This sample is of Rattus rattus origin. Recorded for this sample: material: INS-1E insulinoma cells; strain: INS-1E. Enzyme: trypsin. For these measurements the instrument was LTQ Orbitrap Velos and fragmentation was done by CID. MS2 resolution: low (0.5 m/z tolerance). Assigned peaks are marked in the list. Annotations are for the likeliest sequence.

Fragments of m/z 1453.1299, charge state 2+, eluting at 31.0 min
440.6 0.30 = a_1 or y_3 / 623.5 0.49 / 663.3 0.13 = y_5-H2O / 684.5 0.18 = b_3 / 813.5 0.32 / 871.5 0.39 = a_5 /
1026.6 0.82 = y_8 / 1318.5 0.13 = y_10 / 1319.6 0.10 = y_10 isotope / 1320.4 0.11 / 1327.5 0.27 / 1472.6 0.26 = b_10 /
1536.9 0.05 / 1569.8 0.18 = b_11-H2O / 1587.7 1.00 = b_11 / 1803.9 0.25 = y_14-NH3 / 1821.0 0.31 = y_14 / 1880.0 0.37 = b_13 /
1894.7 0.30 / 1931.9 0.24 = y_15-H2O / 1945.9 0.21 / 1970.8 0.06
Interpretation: [+304.2054]-YTDQSGEEEEDYESEEQIQHR (prob. 90%)
PTMs: an iTRAQ 8-plex tag on the N-terminus
Molecular formula: C113[13C]7H177N32[15N]O51
Theoretical neutral mass: 2904.2476 Da
Bonds covered: 5 of 20
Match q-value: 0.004
Precursor neutral mass: 2904.245 Da
Order not shown by the fragments: Y1-D3, Q4-E7, Y12-E13, S14-R21